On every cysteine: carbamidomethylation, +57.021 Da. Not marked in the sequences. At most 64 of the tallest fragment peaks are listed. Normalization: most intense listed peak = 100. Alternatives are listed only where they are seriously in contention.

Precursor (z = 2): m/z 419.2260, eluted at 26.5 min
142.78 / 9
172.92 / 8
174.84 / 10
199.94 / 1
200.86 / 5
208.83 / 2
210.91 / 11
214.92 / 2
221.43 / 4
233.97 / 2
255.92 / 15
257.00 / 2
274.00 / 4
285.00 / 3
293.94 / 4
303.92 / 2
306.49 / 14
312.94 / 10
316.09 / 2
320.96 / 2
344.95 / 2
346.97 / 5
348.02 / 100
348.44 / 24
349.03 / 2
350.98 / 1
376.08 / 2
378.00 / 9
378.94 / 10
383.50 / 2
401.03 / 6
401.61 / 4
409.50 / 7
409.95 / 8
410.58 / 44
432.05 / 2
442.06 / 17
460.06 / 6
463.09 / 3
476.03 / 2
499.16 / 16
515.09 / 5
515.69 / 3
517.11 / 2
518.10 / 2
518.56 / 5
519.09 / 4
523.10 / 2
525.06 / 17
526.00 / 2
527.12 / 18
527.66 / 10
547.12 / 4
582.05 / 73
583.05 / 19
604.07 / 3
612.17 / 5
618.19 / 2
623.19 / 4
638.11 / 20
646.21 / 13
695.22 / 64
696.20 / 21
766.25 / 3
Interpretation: AAIGFGSSK
Confidence: 99%
Lower-ranked matches: none found
Mods: none; Molecular formula: C37H60N10O12; Precursor error: -2.1 ppm; Bond coverage: 7 of 8; Neutral mass: 836.437 Da
Fragment matches:
142.78 → b2
233.97 → y2
255.92 → b3
285.00 → a4
312.94 → b4
320.96 → y3
348.02 → y7²⁺
378.00 → y4
383.50 → y8²⁺
409.95 → precursor-H2O²⁺
442.06 → b5-H2O
460.06 → b5
517.11 → b6
525.06 → y5
526.00 → y5 13C
582.05 → y6
583.05 → y6 13C
604.07 → b7
695.22 → y7
696.20 → y7 13C
766.25 → y8

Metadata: The specimen is from Rhizobium cf. leguminosarum. Recorded for this sample: material: whole cell lysate; treatment: sulfoquinovose. Enzyme used for proteolysis: trypsin. Recorded with CID fragmentation (instrument: LTQ Orbitrap Elite). MS2 resolution: low (0.5 m/z tolerance).